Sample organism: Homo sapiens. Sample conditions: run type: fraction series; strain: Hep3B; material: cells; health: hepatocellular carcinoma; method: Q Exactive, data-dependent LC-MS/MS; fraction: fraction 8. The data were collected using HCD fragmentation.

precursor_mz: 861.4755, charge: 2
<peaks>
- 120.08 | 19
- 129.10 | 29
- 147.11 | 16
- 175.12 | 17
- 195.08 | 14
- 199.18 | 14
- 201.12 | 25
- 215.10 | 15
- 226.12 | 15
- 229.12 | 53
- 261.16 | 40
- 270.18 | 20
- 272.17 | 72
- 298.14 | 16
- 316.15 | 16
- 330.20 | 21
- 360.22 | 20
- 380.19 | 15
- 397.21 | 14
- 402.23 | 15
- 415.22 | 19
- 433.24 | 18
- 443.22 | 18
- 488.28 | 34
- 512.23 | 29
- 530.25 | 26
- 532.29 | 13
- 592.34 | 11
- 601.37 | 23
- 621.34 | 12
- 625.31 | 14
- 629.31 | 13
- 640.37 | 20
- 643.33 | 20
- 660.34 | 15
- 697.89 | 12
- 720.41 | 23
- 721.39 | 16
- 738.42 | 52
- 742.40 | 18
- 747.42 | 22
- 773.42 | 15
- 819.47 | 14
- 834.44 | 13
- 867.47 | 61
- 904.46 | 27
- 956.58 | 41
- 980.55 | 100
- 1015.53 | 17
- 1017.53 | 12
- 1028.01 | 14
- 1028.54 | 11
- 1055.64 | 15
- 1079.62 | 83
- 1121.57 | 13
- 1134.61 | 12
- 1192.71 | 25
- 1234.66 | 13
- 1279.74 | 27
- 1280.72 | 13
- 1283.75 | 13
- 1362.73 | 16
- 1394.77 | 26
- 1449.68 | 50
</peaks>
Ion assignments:
ion	m/z
y1 +K	147.11
y2 +N	261.16
y3 +V	360.22
y4 +Q	488.28
y5 +I	601.37
y6 +H	738.42
y7 +E	867.47
y8 +I	980.55
y9 +V	1079.62
y10 +L	1192.71
y11 +S	1279.74
y11++	640.37
y12 +D	1394.77
y12++	697.89
y13++ +V	747.42
b2 +LD	229.12
b4 +VD	443.22
b5 +S	530.25
b6 +L	643.33
b7 +V	742.40
b10 +IEH	1121.57
b11 +I	1234.66
b12 +Q	1362.73
y1-H2O	129.10
y6-NH3	721.39
b5-H2O	512.23
b6-H2O	625.31
a2	201.12
a4	415.22
int. DV	215.10
int. DSL-H2O	298.14
int. DSL	316.15
int. IEH	380.19
Hits: {"LDVDSLVIEHIQVNK": "firm, 99%"}
PTMs: none
Calculated mass: 1720.9359 Da
Error: +0.3 ppm
Backbone bonds with an ion: 13 of 14
Taxon: Homo sapiens
Neutral mass: 1720.936 Da